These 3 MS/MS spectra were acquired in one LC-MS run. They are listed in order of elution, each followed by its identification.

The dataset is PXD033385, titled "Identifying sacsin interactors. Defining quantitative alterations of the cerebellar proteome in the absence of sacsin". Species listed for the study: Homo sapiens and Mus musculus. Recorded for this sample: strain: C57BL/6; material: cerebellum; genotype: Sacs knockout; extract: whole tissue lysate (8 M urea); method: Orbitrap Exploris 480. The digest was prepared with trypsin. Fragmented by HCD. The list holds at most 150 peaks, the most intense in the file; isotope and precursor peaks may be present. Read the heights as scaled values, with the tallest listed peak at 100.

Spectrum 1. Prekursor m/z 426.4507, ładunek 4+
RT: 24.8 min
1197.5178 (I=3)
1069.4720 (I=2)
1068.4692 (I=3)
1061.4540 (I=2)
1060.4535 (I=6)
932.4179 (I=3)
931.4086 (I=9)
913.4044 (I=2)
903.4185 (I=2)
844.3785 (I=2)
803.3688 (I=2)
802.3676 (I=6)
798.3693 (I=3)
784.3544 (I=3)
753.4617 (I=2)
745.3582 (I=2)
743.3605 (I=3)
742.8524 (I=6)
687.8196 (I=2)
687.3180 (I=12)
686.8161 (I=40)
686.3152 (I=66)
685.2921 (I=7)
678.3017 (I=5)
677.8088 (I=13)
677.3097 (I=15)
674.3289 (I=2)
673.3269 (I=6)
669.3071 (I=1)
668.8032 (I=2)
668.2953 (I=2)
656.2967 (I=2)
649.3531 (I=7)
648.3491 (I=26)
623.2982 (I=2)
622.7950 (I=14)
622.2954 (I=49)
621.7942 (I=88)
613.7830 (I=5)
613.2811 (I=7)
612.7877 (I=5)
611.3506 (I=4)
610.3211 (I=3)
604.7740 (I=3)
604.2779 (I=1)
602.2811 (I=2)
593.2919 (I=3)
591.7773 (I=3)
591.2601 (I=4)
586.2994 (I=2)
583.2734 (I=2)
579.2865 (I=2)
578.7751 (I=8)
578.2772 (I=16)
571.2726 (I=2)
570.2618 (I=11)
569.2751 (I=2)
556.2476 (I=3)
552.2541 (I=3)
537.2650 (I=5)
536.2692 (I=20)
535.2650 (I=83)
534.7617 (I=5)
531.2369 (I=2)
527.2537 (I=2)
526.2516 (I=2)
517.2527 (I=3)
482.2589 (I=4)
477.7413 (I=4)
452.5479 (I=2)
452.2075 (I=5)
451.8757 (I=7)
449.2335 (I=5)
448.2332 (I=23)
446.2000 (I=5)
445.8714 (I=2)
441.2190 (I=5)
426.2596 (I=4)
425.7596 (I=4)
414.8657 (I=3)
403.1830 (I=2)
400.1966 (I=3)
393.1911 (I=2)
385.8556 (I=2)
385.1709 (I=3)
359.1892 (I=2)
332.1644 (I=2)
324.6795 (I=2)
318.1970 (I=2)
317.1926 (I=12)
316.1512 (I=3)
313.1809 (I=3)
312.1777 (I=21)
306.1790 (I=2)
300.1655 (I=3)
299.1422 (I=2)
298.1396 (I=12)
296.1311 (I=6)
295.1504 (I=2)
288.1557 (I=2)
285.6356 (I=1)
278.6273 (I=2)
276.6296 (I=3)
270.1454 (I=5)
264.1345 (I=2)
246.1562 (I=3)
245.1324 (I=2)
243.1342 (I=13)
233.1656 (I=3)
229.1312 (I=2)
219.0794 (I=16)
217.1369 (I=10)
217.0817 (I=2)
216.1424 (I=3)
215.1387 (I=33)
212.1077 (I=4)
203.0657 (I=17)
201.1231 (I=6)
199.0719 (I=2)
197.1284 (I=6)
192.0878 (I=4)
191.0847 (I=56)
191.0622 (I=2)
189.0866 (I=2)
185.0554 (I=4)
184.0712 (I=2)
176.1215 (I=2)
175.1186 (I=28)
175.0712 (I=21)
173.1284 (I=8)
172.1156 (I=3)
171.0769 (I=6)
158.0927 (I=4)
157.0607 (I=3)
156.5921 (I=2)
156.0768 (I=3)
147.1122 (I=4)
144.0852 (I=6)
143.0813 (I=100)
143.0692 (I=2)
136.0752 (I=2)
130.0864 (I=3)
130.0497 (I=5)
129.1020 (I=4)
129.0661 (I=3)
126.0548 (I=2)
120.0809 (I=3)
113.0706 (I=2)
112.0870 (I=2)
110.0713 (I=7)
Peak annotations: y1 (175.1186) | y2 (312.1777) | y2(2+) (156.5921) | y3 (441.2190) | y4 (570.2618) | y4(2+) (285.6356) | y5 (685.2921) | y6 (798.3693) | y7(2+) (477.7413) | y8(2+) (534.7617) | y9(2+) (578.2772) | y9(3+) (385.8556) | y10(2+) (621.7942) | y10(3+) (414.8657) | y11(2+) (686.3152) | y12(2+) (742.8524) | b2 (219.0794) | b3 (332.1644) | y1-NH3 (158.0927) | y2-NH3 (295.1504) | y3-H2O(2+) (212.1077) | y4-H2O (552.2541) | y4-H2O(2+) (276.6296) | y8-NH3(2+) (526.2516) | y9-H2O(2+) (569.2751) | y10-H2O(2+) (612.7877) | y10-NH3(2+) (613.2811) | y11-H2O(2+) (677.3097) | a2 (191.0847) | int. SS-H2O (157.0607) | int. SS (175.0712) | int. ES-CO (189.0866) | int. ES-H2O (199.0719) | int. LE-CO (215.1387) | int. ES (217.0817) | int. ML-CO (217.1369) | int. LE (243.1342) | int. ML (245.1324) | immonium H (110.0713) | immonium R-NH3 (112.0870) | y1 13C (176.1215) | a2 13C (192.0878) | int. LE-CO 13C (216.1424) | y2 13C (313.1809) | y9(2+) 13C (578.7751) | y10-NH3(2+) 13C (613.7830) | y10(2+) 13C (622.2954) | y10(2+) 13C2 (622.7950) | y10(2+) 13C3 (623.2982) | y11-H2O(2+) 13C (677.8088) | y11(2+) 13C (686.8161) | y11(2+) 13C2 (687.3180) | y11(2+) 13C3 (687.8196) | y12(2+) 13C (743.3605)
Sequence: SMLESSNRLDEEHR, probability 0.99
PTMs: none | Intensity explained: 53%

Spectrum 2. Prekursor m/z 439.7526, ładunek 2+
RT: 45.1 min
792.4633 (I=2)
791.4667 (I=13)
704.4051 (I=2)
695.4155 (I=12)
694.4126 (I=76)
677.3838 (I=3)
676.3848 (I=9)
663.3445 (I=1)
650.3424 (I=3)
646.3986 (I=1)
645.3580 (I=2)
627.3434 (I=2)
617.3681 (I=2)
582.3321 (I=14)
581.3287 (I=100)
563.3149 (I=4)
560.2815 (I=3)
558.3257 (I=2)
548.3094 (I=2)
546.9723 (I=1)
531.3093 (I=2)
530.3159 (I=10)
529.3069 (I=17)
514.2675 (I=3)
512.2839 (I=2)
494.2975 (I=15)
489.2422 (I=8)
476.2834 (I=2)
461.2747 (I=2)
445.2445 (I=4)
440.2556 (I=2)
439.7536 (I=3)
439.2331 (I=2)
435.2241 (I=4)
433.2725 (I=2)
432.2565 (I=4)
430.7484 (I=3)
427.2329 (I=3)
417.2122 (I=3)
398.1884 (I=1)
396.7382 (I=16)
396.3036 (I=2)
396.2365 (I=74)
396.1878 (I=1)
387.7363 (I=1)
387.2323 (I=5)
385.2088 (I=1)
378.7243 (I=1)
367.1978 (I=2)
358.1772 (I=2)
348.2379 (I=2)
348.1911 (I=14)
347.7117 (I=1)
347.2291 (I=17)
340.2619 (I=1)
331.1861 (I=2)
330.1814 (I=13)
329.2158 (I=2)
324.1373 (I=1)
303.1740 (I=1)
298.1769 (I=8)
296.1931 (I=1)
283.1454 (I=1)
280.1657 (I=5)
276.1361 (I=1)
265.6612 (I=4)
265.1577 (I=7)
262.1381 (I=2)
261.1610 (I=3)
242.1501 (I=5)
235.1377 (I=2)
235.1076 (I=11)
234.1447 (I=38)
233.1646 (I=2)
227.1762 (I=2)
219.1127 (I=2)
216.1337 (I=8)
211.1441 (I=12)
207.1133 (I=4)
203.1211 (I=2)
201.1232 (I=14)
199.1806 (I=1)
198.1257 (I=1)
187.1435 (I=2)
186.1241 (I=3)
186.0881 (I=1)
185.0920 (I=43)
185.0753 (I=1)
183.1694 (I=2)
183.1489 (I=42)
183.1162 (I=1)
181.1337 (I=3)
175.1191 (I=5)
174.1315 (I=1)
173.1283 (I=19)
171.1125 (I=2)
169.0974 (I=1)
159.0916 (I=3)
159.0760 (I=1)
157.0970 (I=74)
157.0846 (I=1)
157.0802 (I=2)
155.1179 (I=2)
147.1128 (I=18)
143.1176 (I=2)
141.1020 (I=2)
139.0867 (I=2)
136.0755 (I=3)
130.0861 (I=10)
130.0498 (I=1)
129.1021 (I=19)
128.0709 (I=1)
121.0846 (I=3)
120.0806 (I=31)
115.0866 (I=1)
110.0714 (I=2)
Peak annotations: y1 (147.1128) | y2 (234.1447) | y3 (347.2291) | y4 (494.2975) | y5 (581.3287) | y6 (694.4126) | y6(2+) (347.7117) | y7 (791.4667) | y7(2+) (396.2365) | b2 (185.0920) | b3 (298.1769) | b4 (385.2088) | b6 (645.3580) | y1-H2O (129.1021) | y1-NH3 (130.0861) | y2-H2O (216.1337) | y3-H2O (329.2158) | y4-H2O (476.2834) | y5-H2O (563.3149) | y7-H2O(2+) (387.2323) | b3-H2O (280.1657) | b4-H2O (367.1978) | b5-H2O (514.2675) | a2 (157.0970) | a6 (617.3681) | precursor-H2O(2+) (430.7484) | precursor(2+) (439.7536) | int. IS-CO (173.1283) | int. PI-CO (183.1489) | int. IS (201.1232) | int. SF-CO (207.1133) | int. PI (211.1441) | int. FL-CO (233.1646) | int. SF (235.1076) | int. FL (261.1610) | int. ISF-H2O (330.1814) | int. ISF (348.1911) | int. SFLS (435.2241) | int. PISF (445.2445) | int. ISFL (461.2747) | int. PISFL (558.3257) | immonium F (120.0806) | immonium F 13C (121.0846) | int. IS-CO 13C (174.1315) | int. ISF-H2O 13C (331.1861) | y7-H2O(2+) 13C (387.7363) | y7(2+) 13C (396.7382) | precursor(2+) 13C (440.2556) | y5 13C (582.3321) | y6 13C (695.4155) | y7 13C (792.4633)
Sequence: SPISFLSK, probability 0.99
PTMs: none | Intensity explained: 82%

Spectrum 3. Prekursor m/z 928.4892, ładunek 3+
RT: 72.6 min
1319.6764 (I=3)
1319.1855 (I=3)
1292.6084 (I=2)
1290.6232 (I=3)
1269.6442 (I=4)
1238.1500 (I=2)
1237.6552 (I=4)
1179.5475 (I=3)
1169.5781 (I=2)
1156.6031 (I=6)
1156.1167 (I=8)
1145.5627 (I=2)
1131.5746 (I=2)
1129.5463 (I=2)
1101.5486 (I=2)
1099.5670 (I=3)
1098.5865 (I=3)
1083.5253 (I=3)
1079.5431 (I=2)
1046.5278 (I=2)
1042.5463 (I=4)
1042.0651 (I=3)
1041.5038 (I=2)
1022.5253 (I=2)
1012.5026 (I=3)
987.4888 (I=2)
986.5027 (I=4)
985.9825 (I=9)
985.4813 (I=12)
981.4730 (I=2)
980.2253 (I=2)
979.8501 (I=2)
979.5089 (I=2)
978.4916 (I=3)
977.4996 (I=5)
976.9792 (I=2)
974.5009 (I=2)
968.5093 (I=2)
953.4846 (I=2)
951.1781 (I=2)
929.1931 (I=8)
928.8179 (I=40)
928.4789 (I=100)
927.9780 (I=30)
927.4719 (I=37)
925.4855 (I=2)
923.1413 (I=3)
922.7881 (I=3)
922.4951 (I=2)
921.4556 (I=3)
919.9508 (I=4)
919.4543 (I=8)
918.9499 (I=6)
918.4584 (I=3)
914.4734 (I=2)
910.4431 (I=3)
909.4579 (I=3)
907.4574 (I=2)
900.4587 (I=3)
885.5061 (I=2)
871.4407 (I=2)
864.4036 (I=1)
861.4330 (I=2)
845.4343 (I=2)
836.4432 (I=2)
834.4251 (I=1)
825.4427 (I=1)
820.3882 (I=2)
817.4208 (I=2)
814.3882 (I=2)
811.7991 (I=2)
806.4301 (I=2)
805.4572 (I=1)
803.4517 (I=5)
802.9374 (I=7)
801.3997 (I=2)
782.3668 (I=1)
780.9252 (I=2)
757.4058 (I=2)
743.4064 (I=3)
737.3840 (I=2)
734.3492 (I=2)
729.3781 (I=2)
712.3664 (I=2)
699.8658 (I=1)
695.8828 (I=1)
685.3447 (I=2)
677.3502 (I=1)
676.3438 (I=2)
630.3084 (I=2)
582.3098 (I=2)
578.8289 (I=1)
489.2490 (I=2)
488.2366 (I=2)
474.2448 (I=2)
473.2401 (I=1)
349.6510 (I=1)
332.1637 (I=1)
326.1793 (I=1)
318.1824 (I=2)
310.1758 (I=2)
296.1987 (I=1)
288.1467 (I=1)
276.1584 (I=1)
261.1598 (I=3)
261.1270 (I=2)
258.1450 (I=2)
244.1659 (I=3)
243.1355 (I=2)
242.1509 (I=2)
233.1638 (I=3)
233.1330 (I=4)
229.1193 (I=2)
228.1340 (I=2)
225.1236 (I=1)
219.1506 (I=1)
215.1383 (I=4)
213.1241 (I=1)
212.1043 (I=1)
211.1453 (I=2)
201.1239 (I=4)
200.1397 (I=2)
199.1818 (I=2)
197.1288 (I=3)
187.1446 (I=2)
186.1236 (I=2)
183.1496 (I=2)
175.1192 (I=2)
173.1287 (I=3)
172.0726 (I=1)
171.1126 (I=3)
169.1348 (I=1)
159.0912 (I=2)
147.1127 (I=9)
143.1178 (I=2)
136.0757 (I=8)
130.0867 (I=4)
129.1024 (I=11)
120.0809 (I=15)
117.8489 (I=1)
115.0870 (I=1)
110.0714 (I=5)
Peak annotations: y1 (147.1127) | y2 (310.1758) | y3 (473.2401) | b6 (582.3098) | b9 (953.4846) | b13(2+) (695.8828) | b15(2+) (802.9374) | b18(2+) (968.5093) | b19(2+) (1042.0651) | b20(2+) (1098.5865) | b21(2+) (1156.1167) | b22(2+) (1237.6552) | b23(2+) (1319.1855) | y1-H2O (129.1024) | y1-NH3 (130.0867) | y15-NH3(2+) (907.4574) | y22-H2O(2+) (1269.6442) | precursor-H2O(3+) (922.4951) | immonium F (120.0809) | immonium Y (136.0757) | b22(2+) 13C (1238.1500) | b23(2+) 13C (1319.6764)
Sequence: RAAAPDRTNPLNITLPFSFIDYYK, probability 0.90
PTMs: none | Intensity explained: 16%